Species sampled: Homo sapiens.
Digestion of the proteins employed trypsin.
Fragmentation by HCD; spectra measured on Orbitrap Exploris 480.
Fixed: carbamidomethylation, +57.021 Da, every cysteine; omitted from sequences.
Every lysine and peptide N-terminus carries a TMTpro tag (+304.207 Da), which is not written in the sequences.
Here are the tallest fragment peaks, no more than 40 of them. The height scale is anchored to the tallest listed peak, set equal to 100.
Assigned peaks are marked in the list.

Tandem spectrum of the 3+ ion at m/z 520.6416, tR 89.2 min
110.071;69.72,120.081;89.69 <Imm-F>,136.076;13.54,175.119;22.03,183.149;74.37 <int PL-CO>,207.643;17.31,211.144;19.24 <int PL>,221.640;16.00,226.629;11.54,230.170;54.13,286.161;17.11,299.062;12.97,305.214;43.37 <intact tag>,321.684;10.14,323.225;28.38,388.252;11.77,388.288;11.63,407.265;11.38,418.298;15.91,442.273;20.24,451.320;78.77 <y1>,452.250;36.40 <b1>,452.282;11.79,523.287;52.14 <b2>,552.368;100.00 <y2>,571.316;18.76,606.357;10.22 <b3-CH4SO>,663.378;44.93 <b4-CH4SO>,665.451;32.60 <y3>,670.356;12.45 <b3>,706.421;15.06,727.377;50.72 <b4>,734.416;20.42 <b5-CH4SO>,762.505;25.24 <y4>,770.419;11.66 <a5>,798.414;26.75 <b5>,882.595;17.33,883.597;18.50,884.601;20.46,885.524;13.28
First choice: M(+15.99)AFGAPLTK (confident, 99%)
PTMs: oxidation on M1
Molecular formula: C59[13C]14H120N12[15N]4O18S
Bonds covered: 8 of 8
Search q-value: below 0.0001
Residues whose order the peaks leave open: none